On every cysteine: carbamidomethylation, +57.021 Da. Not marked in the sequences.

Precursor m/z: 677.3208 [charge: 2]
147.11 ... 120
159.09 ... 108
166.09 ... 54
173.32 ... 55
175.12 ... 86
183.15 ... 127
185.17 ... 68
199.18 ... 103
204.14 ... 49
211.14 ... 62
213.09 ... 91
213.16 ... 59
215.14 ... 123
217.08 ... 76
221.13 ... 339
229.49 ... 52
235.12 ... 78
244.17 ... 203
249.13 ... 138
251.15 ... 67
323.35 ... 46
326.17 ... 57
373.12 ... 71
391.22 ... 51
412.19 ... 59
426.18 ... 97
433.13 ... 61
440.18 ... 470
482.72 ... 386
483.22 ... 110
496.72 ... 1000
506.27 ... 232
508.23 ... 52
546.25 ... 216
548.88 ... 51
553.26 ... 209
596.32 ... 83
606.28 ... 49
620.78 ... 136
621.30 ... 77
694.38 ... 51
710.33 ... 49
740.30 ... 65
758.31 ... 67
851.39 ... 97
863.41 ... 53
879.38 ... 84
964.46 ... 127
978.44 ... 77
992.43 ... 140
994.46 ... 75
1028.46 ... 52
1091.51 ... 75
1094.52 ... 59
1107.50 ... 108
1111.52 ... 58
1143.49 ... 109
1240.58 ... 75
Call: LPDCANSPHLVM (0.99)
Elemental formula: C57H92N16O18S2; Precursor mass error: +4.0 ppm; Bond coverage: 6 of 11; Order not fixed by the main ion series: C4-S7, P8-H9, V11-M12
Assignments:
147.11 ... 120 "?"
159.09 ... 108 "?"
166.09 ... 54 "?"
173.32 ... 55 "?"
175.12 ... 86 "?"
183.15 ... 127 "a2"
185.17 ... 68 "?"
199.18 ... 103 "?"
204.14 ... 49 "?"
211.14 ... 62 "b2"
213.09 ... 91 "?"
213.16 ... 59 "?"
215.14 ... 123 "?"
217.08 ... 76 "?"
221.13 ... 339 "?"
229.49 ... 52 "?"
235.12 ... 78 "?"
244.17 ... 203 "?"
249.13 ... 138 "y2"
251.15 ... 67 "?"
323.35 ... 46 "?"
326.17 ... 57 "b3"
373.12 ... 71 "?"
391.22 ... 51 "?"
412.19 ... 59 "?"
426.18 ... 97 "?"
433.13 ... 61 "?"
440.18 ... 470 "?"
482.72 ... 386 "?"
483.22 ... 110 "?"
496.72 ... 1000 "b9++"
506.27 ... 232 "?"
508.23 ... 52 "?"
546.25 ... 216 "?"
548.88 ... 51 "?"
553.26 ... 209 "b10++"
596.32 ... 83 "y5"
606.28 ... 49 "?"
620.78 ... 136 "y11++"
621.30 ... 77 "?"
694.38 ... 51 "?"
710.33 ... 49 "?"
740.30 ... 65 "b7-H2O"
758.31 ... 67 "b7"
851.39 ... 97 "?"
863.41 ... 53 "?"
879.38 ... 84 "?"
964.46 ... 127 "?"
978.44 ... 77 "?"
992.43 ... 140 "b9"
994.46 ... 75 "?"
1028.46 ... 52 "y9"
1091.51 ... 75 "?"
1094.52 ... 59 "?"
1107.50 ... 108 "?"
1111.52 ... 58 "?"
1143.49 ... 109 "y10"
1240.58 ... 75 "?"

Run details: Conditions of this sample: organism: Plasmodium falciparum; strain: NF54; extract: streptavidin pull-down of biotinylated proteins; method: nanoLC-MS/MS Orbitrap Exploris 480 DDA positive mode. The proteins were cleaved with trypsin. Fragmentation | HCD.